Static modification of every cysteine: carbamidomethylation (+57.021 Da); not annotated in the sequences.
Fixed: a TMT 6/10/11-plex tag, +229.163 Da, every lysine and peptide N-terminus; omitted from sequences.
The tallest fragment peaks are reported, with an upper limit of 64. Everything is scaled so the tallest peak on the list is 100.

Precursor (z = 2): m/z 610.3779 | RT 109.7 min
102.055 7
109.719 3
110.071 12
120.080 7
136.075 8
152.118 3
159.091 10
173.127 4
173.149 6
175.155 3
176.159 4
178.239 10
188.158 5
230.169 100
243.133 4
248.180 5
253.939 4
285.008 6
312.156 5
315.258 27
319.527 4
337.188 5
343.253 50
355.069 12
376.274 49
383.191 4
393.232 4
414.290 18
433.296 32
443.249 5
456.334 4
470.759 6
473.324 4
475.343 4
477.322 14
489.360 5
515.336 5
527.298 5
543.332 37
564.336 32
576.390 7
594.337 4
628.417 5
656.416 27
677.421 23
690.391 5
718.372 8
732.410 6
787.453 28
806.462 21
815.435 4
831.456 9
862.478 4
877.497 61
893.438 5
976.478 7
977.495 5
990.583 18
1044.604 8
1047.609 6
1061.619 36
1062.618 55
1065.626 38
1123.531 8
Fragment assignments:
* 230.169 = cleaved tag
* 877.497 = y6
* 343.253 = b1
* 376.274 = y1
* 543.332 = b3
* 433.296 = y2
* 564.336 = y3
* 787.453 = b5
* 315.258 = a1
* 656.416 = b4
* 677.421 = y4
* 806.462 = y5
* 414.290 = b2
* 102.055 = imm(E)
* 515.336 = a3
* 628.417 = a4
* 243.133 = int. EL
Proposed sequence: IAELMGK (firm)
Monoisotopic mass: 1218.7412 Da
Error: +0.1 ppm
Intensity explained: 57%
Bond coverage: 6 of 6
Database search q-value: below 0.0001
From protein: Dihydropyrimidine dehydrogenase [NADP(+)] (DPYD, A0ABI7YEE6)
Position in protein: 868-874
Measured neutral mass: 1218.741 Da
Order not fixed by the main ion series: none

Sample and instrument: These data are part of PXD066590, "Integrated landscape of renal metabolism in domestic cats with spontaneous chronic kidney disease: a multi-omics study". The biological material was derived from Felis catus. Experimental condition: material: kidney cortex. Proteolysis was carried out with trypsin. Instrument: Orbitrap Fusion Lumos.